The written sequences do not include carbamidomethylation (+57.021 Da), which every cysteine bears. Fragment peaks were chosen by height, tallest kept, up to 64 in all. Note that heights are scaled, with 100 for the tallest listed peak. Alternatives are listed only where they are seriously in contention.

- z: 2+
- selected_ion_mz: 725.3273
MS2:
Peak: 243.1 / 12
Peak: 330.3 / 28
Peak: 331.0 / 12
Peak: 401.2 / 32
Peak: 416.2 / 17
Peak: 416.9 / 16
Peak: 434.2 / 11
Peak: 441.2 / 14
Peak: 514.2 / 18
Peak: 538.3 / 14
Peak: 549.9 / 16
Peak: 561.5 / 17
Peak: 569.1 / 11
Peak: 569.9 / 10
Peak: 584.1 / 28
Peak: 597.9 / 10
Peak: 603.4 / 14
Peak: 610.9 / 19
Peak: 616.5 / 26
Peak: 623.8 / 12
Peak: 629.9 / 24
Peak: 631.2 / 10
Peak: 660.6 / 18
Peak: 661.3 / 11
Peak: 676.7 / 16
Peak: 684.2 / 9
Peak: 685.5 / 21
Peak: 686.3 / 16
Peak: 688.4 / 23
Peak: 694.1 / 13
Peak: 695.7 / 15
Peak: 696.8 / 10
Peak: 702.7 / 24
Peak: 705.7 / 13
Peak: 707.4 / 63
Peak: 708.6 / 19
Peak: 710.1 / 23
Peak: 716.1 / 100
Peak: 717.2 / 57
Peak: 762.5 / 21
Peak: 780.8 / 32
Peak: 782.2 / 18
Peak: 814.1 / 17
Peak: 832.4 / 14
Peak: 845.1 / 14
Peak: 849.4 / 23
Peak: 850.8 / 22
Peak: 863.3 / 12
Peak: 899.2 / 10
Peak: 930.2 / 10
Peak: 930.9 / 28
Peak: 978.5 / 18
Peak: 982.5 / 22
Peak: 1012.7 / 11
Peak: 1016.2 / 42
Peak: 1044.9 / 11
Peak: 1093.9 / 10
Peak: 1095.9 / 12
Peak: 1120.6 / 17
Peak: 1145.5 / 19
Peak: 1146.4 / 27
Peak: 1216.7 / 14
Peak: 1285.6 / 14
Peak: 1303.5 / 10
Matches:
#1 (+42.01)-SAEAAESGRDEASK (confident, 99%)
Mods: acetylation on the N-terminus; Calculated monoisotopic mass: 1448.6379 Da; Intensity explained: 32%; Bonds covered: 9 of 13; Protein: Isochorismatase-like domain-containing protein (KP509_23G006800, A0A8T2RWX4); Location: 2-15; Taxon: Ceratopteris richardii; Precursor neutral mass: 1448.640 Da
Assignments:
b3+	330.3
b4+	401.2
y4-H2O+ or y8-H2O++	416.2
y4+	434.2
b7+ or y6-NH3+	688.4
prec-H2O++	716.1
y7+	762.5
y8-NH3+	832.4
y8+	849.4
y9+	978.5
b10+	1016.2
y11+	1120.6
b11+	1145.5
b12+	1216.7
b13-H2O+	1285.6
b13+	1303.5

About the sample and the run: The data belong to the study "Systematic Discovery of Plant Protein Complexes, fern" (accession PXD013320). The sample is from Ceratopteris richardii. Sample conditions: run type: fraction series; material: frond extract; extract: native extract, size exclusion chromatography. Protein digestion was performed with trypsin. Acquired on Orbitrap Fusion. Fragments were measured at unit resolution, so match them within 0.5 m/z.